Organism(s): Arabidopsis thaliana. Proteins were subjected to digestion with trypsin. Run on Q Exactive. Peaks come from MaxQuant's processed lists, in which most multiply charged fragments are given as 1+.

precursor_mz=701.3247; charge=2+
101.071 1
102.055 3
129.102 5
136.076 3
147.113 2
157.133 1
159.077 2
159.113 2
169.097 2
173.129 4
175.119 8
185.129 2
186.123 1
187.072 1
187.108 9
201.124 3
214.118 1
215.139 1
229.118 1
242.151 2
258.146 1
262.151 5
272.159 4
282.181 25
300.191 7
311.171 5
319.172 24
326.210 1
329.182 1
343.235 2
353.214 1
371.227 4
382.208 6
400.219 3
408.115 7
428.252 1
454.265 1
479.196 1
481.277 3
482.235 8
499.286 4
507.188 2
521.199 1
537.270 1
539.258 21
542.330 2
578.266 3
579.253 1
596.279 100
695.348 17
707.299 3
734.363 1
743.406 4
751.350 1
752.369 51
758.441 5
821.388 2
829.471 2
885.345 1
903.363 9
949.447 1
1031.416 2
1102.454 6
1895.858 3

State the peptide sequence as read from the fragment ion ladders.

With m/z 701.3247 and charge 2+, the precursor has a neutral mass of 1400.635 Da.

y-ion series, C-terminus onward, starting at 19.018 (water plus a proton):
y1 175.119: +156.101 = R
y2 262.151: +87.032 = S
y3 319.172: +57.021 = G
y4 482.235: +163.063 = Y
y5 539.258: +57.023 = G
y6 596.279: +57.021 = G
y7 695.348: +99.069 = V
y8 752.369: +57.021 = G
y9 903.363: +150.994 = C(+47.98)
y(n) 1031.416: +128.053 = perhaps Q, or A + G (order unknown)
y(n) 1102.454: +71.038 = A
What is left from the last y ion to MH+: 299.19 = residues left unassigned

b series, N-terminal residue first, counted from a proton (1.007):
b2 187.108: +186.101 = perhaps S + V (order unknown)
b3 300.191: +113.083 = L/I
b4 371.227: +71.036 = A
b5 428.252: +57.025 = G
b6 499.286: +71.034 = A
b(n) 707.299: +208.013 = residues left unassigned

Reading, N- to C-terminus: (186.101 Da)LAGAC[+47.9847]GVGGYGSR (unresolved stretches are given as masses). Read L as L or I.

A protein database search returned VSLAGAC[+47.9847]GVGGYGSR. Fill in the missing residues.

186.101 = VS (calculated 186.100)
The peptide's calculated mass is 1400.635 Da.

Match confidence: 90%
Matched peaks:
136.076  immonium Y
157.133  int(LA-CO)
159.113  a2
169.097  b2-H2O
173.129  int(SL-CO)
175.119  y1
185.129  int(LA)
187.108  b2
201.124  int(SL)
214.118  int(GVG)
242.151  int(LAG)
262.151  y2
272.159  int(SLA)
282.181  b3-H2O
300.191  b3
319.172  y3
329.182  int(SLAG)
343.235  a4
371.227  b4
428.252  b5
481.277  b6-H2O
482.235  y4
499.286  b6
539.258  y5
578.266  y6-H2O
579.253  y6-NH3
596.279  y6
695.348  y7
707.299  b8
734.363  y8-H2O
752.369  y8
885.345  y9-H2O
903.363  y9
1031.416  y11
1102.454  y12